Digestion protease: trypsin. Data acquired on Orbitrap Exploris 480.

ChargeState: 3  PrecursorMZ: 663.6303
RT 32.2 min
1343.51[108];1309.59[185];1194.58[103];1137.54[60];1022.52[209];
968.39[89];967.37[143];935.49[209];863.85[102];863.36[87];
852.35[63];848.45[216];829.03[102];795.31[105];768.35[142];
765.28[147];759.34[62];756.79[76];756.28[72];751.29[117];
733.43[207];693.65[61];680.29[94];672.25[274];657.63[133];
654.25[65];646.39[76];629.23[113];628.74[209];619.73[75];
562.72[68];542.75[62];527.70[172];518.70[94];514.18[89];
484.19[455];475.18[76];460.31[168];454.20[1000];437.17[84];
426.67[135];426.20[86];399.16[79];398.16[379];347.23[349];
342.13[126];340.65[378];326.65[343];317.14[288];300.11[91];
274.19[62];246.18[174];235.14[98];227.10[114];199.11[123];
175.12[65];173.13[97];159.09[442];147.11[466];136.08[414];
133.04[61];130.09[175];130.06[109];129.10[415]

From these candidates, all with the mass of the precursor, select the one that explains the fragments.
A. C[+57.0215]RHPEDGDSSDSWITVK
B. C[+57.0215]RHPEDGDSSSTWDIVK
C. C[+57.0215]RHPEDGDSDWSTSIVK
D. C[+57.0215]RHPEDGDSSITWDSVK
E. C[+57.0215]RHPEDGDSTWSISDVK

Candidate A: C[+57.0215]RHPEDGDSSDSWITVK.

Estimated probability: 99%
What each peak is:
- 129.10: y1-H2O
- 130.09: y1-NH3
- 133.04: a1
- 147.11: y1
- 159.09: immonium W
- 199.11: int(PE-CO)
- 227.10: int(PE)
- 246.18: y2
- 300.11: b2-NH3
- 317.14: b2
- 340.65: b5^2
- 342.13: int(PED)
- 347.23: y3
- 398.16: b6^2
- 426.20: a3
- 426.67: b7^2
- 437.17: b3-NH3
- 454.20: b3
- 460.31: y4
- 475.18: b8-H2O^2
- 484.19: b8^2
- 514.18: int(PEDGD)
- 518.70: b9-H2O^2
- 527.70: b9^2
- 619.73: b11-H2O^2
- 628.74: b11^2
- 646.39: y5
- 657.63: p-H2O^3
- 672.25: b12^2
- 680.29: b5
- 733.43: y6
- 756.28: b13-H2O^2
- 756.79: b13-H2O^2 iso1
- 759.34: y14-H2O^2
- 765.28: b13^2
- 768.35: y14^2
- 795.31: b6
- 848.45: y7
- 852.35: b7
- 863.36: b15-H2O^2
- 863.85: b15-NH3^2
- 935.49: y8
- 967.37: b8
- 1022.52: y9
- 1137.54: y10
- 1194.58: y11
- 1309.59: y12
- 1343.51: b12